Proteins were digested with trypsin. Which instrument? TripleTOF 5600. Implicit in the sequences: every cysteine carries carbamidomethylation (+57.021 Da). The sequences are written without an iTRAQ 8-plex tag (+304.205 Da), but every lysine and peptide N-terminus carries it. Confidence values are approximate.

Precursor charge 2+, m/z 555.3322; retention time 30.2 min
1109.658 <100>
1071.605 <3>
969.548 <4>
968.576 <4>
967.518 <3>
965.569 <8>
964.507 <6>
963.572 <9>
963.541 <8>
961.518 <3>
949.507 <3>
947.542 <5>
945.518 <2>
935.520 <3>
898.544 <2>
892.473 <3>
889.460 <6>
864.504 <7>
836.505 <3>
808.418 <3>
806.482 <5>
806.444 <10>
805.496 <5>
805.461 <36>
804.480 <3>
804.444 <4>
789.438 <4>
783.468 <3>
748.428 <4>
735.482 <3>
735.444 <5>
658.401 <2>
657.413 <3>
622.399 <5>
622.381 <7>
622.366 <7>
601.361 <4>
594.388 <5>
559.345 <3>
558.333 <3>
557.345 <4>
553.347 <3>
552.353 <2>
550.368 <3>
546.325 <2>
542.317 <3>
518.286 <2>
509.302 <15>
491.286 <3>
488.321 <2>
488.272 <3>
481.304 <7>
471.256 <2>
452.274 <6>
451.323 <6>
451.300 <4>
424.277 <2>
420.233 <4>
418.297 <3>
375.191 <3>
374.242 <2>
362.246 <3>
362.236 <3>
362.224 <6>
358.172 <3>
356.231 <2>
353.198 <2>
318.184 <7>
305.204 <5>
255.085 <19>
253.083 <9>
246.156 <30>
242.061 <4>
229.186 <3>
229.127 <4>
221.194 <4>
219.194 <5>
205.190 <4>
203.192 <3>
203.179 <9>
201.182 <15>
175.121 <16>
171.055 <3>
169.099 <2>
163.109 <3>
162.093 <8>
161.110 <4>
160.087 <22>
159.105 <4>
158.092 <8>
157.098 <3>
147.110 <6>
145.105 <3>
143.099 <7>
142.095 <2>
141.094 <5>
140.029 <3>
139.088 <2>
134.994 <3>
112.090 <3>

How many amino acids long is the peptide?
Length: 7 residues.

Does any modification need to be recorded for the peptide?
No.

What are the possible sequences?
GFLLEAR (prob. 0.99)

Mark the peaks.
175.121 → y1
246.156 → y2
375.191 → y3
488.272 → y4
601.361 → y5
748.428 → y6
362.236 → b1
509.302 → b2
622.381 → b3
735.482 → b4
864.504 → b5
158.092 → y1-NH3
229.127 → y2-NH3
358.172 → y3-NH3
471.256 → y4-NH3
491.286 → b2-H2O
481.304 → a2
594.388 → a3
546.325 → p-H2O 2+
1109.658 → p

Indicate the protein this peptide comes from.
Ferric-chelate reductase 1 (FRRS1, Q8K385), residues 75 to 81.

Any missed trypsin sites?
Missed sites: 0.

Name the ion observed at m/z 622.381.
It is b3 at m/z 622.381: the first 3 residues (GFL), charge 1+.